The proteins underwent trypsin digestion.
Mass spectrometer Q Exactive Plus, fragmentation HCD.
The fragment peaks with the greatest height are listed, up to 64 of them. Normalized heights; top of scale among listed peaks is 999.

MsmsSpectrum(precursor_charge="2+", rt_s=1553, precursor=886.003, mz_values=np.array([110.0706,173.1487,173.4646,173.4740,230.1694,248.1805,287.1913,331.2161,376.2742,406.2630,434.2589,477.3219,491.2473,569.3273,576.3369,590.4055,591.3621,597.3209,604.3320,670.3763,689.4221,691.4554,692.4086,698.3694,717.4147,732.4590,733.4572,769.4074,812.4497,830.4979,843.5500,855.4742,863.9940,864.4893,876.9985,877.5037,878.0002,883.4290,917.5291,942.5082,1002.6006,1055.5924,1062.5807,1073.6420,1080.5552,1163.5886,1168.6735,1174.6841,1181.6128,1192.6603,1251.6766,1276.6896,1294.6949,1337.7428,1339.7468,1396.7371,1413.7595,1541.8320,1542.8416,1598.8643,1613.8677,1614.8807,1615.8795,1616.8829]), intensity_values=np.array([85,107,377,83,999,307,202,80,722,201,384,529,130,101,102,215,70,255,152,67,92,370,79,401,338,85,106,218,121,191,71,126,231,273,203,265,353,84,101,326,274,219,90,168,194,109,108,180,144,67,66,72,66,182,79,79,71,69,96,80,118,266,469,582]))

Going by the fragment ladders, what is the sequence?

With a charge of 2+, the precursor at m/z 886.003 amounts to 1769.991 Da as a neutral molecule.

From a start of water plus a proton (19.018), the y ions read from the C-terminal end:
y1 376.2742: +357.2564 = K(+229.16)
y2 477.3219: +101.0477 = T
y3 590.4055: +113.0836 = L/I
y4 691.4554: +101.0499 = T
y ion 1002.6006: +311.1452 = residues left unassigned
y ion 1073.6420: +71.0414 = A
y ion 1174.6841: +101.0421 = T
y ion 1337.7428: +163.0587 = Y
Step from the last y ion to MH+: 433.26 = a gap (could be F + G, after taking off the terminal +229.16, in either order)

The b-ion series, read from the N-terminus, with a start of 1.007 (one proton):
b1 287.1913: +286.1840 = G with the terminal +229.16
b2 434.2589: +147.0676 = F
b3 597.3209: +163.0620 = Y
b4 698.3694: +101.0485 = T
b5 769.4074: +71.0380 = A
b ion 1080.5552: +311.1478 = residues left unassigned
b ion 1181.6128: +101.0576 = T
b ion 1294.6949: +113.0821 = L/I
From the final b ion to the full peptide (MH+, water subtracted): 458.29 = a gap (could be K(+229.16) + T, in either order)

From these steps alone: (tmt)-GFYTA<gap 311.1478>TLTK(tmt). Leu and Ile weigh the same, so both are written L.

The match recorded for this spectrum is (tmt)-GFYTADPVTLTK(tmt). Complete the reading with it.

DPV accounts for the 311.1478 gap (calc. 311.148).
The whole peptide comes to 1769.997 Da, against 1769.991 measured.

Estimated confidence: confident, 99%
Annotated peaks: 230.1694 cleaved tag | 376.2742 y1 | 477.3219 y2 | 698.3694 b4 | 434.2589 b2 | 691.4554 y4 | 878.0002 parent-H2O^2+2i | 1002.6006 y7 | 877.5037 parent-H2O^2+i | 597.3209 b3 | 769.4074 b5 | 590.4055 y3 | 876.9985 parent-H2O^2 | 287.1913 b1 | 406.2630 a2 | 1080.5552 b8 | 1337.7428 y10 | 1174.6841 y9 | 1073.6420 y8 | 1181.6128 b9 | 1163.5886 b9-H2O | 569.3273 a3 | 670.3763 a4 | 1294.6949 b10